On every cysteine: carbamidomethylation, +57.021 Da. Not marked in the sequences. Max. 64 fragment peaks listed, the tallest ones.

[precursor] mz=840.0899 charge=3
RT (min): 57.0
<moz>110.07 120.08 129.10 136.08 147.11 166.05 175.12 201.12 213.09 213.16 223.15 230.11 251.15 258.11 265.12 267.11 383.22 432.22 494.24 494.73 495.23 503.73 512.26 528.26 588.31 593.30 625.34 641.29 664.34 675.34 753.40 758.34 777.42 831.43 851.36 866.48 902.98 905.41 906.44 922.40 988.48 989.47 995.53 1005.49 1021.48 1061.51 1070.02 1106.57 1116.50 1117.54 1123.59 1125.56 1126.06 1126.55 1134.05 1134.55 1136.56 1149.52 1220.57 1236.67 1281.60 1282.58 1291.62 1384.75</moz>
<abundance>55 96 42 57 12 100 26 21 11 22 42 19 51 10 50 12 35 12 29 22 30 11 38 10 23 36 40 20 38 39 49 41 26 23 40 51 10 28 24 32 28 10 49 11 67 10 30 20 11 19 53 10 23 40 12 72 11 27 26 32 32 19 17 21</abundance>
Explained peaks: 110.07 H immonium; 120.08 F immonium; 136.08 Y immonium; 175.12 y1; 223.15 a2; 230.11 internal-TQ; 251.15 b2; 258.11 internal-QE; 267.11 internal-EH; 383.22 y3; 494.24 y4-H2O; 494.73 b8-H2O^2+; 495.23 y4-NH3; 503.73 b8^2+; 512.26 y4; 528.26 b4; 625.34 y5; 641.29 b10^2+; 753.40 y6; 758.34 b6; 866.48 y7; 905.41 b7; 995.53 y8; 1106.57 y9-NH3; 1116.50 b9-H2O; 1123.59 y9; 1125.56 y18-NH3^2+; 1126.06 y18-NH3^2+ isotope; 1134.05 y18^2+; 1134.55 y18^2+ isotope; 1136.56 b18^2+; 1236.67 y10; 1281.60 b10
Proposed peptide: HLNYTEFTQFLQELQLEHAR as its M+1 isotope
Confidence: 90%
Runners-up: none in contention
PTMs: none
Elemental formula: C114H169N31O34
Calculated mass: 2516.2448 Da
Share of listed intensity explained: 55%
Backbone bonds with an ion: 15 of 19
Neutral mass: 2517.248 Da (M+1 peak)
Order not shown by the fragments: H1-L2, N3-Y4, T5-E6, Q9-F10

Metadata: The sample was sourced from Homo sapiens. Digestion protease: trypsin. For these spectra the fragmentation method was HCD.